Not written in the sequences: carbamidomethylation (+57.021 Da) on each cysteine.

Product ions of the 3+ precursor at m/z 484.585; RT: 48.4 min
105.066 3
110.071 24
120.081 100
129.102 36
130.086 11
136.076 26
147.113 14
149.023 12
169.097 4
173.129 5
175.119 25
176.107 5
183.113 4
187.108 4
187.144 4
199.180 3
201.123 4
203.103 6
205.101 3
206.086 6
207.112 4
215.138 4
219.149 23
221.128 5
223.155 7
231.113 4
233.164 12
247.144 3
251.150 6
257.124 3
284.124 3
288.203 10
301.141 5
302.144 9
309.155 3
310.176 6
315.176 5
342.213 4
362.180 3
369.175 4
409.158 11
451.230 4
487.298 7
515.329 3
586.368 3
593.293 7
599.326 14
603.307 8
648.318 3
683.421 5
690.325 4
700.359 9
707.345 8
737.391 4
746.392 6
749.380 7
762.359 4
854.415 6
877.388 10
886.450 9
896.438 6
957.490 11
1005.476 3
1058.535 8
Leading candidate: FVFTAHRPGEYK
Est. probability: 99%
Modifications: none | Formula: C69H98N18O17 | Theoretical neutral mass: 1450.7357 Da | Matched intensity: 49% | Backbone bonds with an ion: 7 of 11 | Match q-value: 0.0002 | Organism: Schistosoma mansoni | Observed mass: 1450.733 Da | Residues the ladder does not order: F1-V2, H6-R7, P8-E10
Matched peaks: 147.113 -> y1, 310.176 -> y2, 593.293 -> y5, 886.450 -> y7, 957.490 -> y8, 1058.535 -> y9, 603.307 -> y10 2+, 247.144 -> b2, 129.102 -> y1-H2O, 130.086 -> y1-NH3, 219.149 -> a2, 284.124 -> int(PGE), 110.071 -> Imm-H, 120.081 -> Imm-F, 136.076 -> Imm-Y

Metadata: The origin of the sample is Schistosoma mansoni. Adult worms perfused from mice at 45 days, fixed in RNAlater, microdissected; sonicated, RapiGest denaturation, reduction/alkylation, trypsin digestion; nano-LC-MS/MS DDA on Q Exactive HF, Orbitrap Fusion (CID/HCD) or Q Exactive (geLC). Recorded for this sample: material: male posterior third (back end); time: adult, 45 days after mouse infection; sex: male. Proteins were digested with trypsin.